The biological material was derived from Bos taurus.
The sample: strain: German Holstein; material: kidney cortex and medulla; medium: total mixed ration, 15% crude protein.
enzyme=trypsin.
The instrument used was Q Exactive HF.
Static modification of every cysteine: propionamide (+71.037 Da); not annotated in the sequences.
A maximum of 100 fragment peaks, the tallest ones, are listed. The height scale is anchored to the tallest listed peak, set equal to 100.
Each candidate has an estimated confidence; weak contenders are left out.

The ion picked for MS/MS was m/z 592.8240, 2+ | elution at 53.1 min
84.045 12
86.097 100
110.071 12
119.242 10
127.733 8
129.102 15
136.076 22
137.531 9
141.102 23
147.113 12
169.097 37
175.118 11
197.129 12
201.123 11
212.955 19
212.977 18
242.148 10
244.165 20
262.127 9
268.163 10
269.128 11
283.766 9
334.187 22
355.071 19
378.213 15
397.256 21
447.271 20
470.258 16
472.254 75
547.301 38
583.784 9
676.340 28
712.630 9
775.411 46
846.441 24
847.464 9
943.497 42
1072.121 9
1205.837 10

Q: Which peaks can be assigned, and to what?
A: imm(L/I) (86.097), y8++ (472.254), y6 (775.411), y8 (943.497), y4 (547.301), internal-PA (169.097), y5 (676.340), y7 (846.441), internal-PA-CO (141.102), imm(E-H2O) (84.045), y1 (175.118), internal-PAV (268.163), b3 (242.148)

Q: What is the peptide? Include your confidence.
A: GALPAVEPFQR, confident, 99%